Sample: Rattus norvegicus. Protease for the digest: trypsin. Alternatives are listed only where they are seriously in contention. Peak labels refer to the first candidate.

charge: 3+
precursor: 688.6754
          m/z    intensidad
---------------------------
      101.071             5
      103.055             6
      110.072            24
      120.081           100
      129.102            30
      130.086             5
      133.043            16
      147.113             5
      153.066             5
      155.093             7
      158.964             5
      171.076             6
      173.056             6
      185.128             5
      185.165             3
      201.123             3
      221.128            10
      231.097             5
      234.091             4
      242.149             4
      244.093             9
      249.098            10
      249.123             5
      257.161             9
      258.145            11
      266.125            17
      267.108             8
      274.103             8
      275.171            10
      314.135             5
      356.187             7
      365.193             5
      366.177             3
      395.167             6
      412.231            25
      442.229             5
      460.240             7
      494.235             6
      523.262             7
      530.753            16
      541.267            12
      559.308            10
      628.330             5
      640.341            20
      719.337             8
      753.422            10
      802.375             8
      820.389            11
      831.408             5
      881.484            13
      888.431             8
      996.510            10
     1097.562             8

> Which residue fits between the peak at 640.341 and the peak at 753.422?
The spacing comes out at 113.081. That corresponds to leucine or isoleucine (L/I), residue mass 113.084.

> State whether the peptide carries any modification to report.
Yes. Present: carbamidomethylation on C6 and deamidation on Q15.

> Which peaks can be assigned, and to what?
147.113 y1
275.171 y2
412.231 y3
541.267 y4
640.341 y5
753.422 y6
881.484 y8
996.510 y9
1097.562 y10
460.240 b4
559.308 b5
719.337 b6
820.389 b7
129.102 y1-H2O
130.086 y1-NH3
257.161 y2-H2O
258.145 y2-NH3
523.262 y4-H2O
442.229 b4-H2O
802.375 b7-H2O
173.056 DG internal
185.128 AL internal
201.123 TV internal
221.128 TF-CO internal
231.097 TE internal
242.149 GAL internal
244.093 DGA internal
249.123 TF internal
266.125 HQ internal
267.108 Q(deam)H internal
274.103 TDG internal
366.177 VQ(deam)H internal
395.167 Q(deam)HQ internal
494.235 VQ(deam)HQ internal
101.071 immonium Q
110.072 immonium H
120.081 immonium F
133.043 immonium C(cam)

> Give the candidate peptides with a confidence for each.
KTETVC(cam)TFTDGALVQ(deam)HQK (prob. 99%)

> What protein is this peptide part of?
Fatty acid-binding protein 5 (Fabp5, P55053), residues 82 to 99.

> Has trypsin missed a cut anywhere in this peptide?
Yes: after K1 (1 in all).

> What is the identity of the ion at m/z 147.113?
That peak, m/z 147.113, is y1: the last residue (K), charge 1+.